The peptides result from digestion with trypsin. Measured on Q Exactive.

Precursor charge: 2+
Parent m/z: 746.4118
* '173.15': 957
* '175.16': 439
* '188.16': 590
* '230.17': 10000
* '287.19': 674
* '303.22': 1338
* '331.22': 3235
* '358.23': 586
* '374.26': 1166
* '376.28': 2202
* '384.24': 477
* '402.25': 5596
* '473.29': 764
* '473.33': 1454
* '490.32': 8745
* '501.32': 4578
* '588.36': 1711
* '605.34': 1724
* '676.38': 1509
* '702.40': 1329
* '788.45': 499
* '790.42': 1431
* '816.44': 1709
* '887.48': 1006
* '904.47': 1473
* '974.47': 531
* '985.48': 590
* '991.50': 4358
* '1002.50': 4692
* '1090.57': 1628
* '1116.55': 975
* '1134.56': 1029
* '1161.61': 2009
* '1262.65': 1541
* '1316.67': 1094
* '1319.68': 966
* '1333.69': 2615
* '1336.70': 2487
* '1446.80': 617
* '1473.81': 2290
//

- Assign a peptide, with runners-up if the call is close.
  (tmt)-TAVSNNADNK(tmt) [near certain, 99%]

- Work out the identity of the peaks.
  whole tag = 230.17, a1 = 303.22, b1 = 331.22, a2 = 374.26, y1 = 376.28, b2-H2O = 384.24, b2 = 402.25, y2-NH3 = 473.29, a3 = 473.33, y2 = 490.32, b3 = 501.32, b4 = 588.36, y3 = 605.34, y4 = 676.38, b5 = 702.40, a6 = 788.45, y5 = 790.42, b6 = 816.44, b7 = 887.48, y6 = 904.47, y7-NH3 = 974.47, b8-NH3 = 985.48, y7 = 991.50, b8 = 1002.50, y8 = 1090.57, b9 = 1116.55, y9 = 1161.61

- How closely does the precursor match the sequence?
  The calculated value is m/z 746.4120, and the resulting error is -0.3 ppm.